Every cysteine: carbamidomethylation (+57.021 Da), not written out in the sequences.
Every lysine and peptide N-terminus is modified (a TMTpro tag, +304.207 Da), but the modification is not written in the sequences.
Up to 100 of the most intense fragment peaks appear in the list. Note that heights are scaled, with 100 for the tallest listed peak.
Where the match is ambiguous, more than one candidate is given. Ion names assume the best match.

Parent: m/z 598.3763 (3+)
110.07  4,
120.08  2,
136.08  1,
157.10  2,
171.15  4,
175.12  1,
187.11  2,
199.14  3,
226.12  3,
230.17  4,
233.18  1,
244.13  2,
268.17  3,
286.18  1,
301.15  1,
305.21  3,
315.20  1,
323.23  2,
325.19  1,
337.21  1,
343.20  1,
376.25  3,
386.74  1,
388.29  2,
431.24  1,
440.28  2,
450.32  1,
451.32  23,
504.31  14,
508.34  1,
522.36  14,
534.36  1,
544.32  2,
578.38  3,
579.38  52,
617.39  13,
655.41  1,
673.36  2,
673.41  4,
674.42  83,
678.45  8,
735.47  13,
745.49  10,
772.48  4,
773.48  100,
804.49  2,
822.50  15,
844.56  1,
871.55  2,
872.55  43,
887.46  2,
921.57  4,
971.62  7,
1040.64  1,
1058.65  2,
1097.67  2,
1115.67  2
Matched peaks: y1 (451.32); y2 (522.36); y3 (579.38); y4 (678.45); y5 (735.47); y6 (822.50); y7 (921.57); b1 (376.25); b2 (504.31); b3 (617.39); b4 (674.42); b5 (773.48); b6 (872.55); b7 (971.62); b8 (1058.65); b9 (1115.67); y6-H2O (804.49); b8-H2O (1040.64); b9-H2O (1097.67); a5 (745.49); a6 (844.56); int GV (157.10); int VV-CO (171.15); int VS (187.11); int VV (199.14); int VSG-H2O (226.12); int VSG (244.13); int VVS-H2O (268.17); int VVS (286.18); int SGVG (301.15); int VVSG (343.20); intact tag (305.21)
Peptide candidates:
#1 AQLGVVVSGVGAK (very strong, 99%)
Formula: C68[13C]14H143N17[15N]4O22
Monoisotopic mass: 1792.1068 Da
Error: +0.2 ppm
Matched intensity: 90%
Bond coverage: 12 of 12
Source protein: Transmembrane protein 132A (Tmem132a, Q80WF4)
Position in protein: 717-729
Protein's organism: Rattus norvegicus
Precursor neutral mass: 1792.107 Da
Residues whose order the peaks leave open: none

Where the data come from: The sample comes from Rattus norvegicus. Sample conditions: material: hippocampus; time: young adult (8 weeks old at start); tmt mix: ethanol gavage and water gavage rats; fraction: 16. The peptides result from digestion with trypsin. The measurements were made on Q Exactive HF.